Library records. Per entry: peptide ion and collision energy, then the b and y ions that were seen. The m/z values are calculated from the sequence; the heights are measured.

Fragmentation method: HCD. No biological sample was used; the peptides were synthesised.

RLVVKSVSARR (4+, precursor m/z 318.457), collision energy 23
175.119 : 6 "y1"
245.148 : 3 "y4++"
268.500 : 6 "y7+++"
270.192 : 13 "b2"
294.682 : 7 "y5++"
301.523 : 5 "y8+++"
314.203 : 12 "b9+++"
338.198 : 100 "y6++"
342.232 : 2 "b6++"
366.237 : 2 "b10+++"
369.261 : 40 "b3"
372.240 : 3 "y10+++"
402.246 : 61 "y7++"
451.780 : 12 "y8++"
468.329 : 17 "b4"
489.289 : 2 "y4"

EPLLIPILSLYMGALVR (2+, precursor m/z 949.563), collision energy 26
340.187 : 5 "b3"
453.271 : 29 "b4"
515.330 : 2 "y5"
566.355 : 41 "b5"
646.370 : 2 "y6"
666.889 : 9 "y12++"
723.431 : 2 "y13++"
809.434 : 4 "y7"
889.576 : 2 "b8"
922.518 : 2 "y8"
1009.550 : 7 "y9"
1122.634 : 5 "y10"
1235.718 : 2 "y11"
1332.771 : 100 "y12"
1445.855 : 9 "y13"
1558.939 : 2 "y14"

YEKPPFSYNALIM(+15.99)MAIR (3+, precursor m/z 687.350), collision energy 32
175.119 : 32 "y1"
288.203 : 14 "y2"
293.113 : 29 "b2"
308.160 : 2 "b5++"
319.162 : 8 "y5++"
359.240 : 21 "y3"
375.704 : 15 "y6++"
421.208 : 5 "b3"
432.246 : 6 "y7++"
490.281 : 44 "y4"
506.742 : 3 "b8++"
518.261 : 6 "b4"
563.764 : 14 "b9++"
599.282 : 16 "b10++"
637.316 : 96 "y5"
750.400 : 100 "y6"
762.382 : 8 "b6"
820.420 : 21 "y14++"
849.414 : 21 "b7"
863.484 : 54 "y7"
884.468 : 6 "y15++"
934.521 : 27 "y8"
1012.477 : 14 "b8"
1048.564 : 16 "y9"
1126.520 : 5 "b9"
1197.557 : 16 "b10"
1211.628 : 3 "y10"
1310.642 : 7 "b11"

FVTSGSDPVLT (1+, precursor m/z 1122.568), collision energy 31
233.150 : 32 "y2"
247.144 : 52 "b2"
348.192 : 38 "b3"
429.271 : 100 "y4"
435.224 : 7 "b4"
492.245 : 12 "b5"
544.298 : 14 "y5"
579.277 : 12 "b6"
688.351 : 4 "y7"
694.304 : 64 "b7"
775.383 : 6 "y8"
791.357 : 21 "b8"
876.431 : 6 "y9"
890.425 : 37 "b9"
1003.509 : 15 "b10"

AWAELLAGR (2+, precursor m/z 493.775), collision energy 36
175.119 : 11 "y1"
232.140 : 4 "y2"
258.124 : 35 "b2"
303.178 : 15 "y3"
329.161 : 5 "b3"
416.262 : 20 "y4"
458.203 : 2 "b4"
529.346 : 27 "y5"
658.388 : 30 "y6"
729.425 : 100 "y7"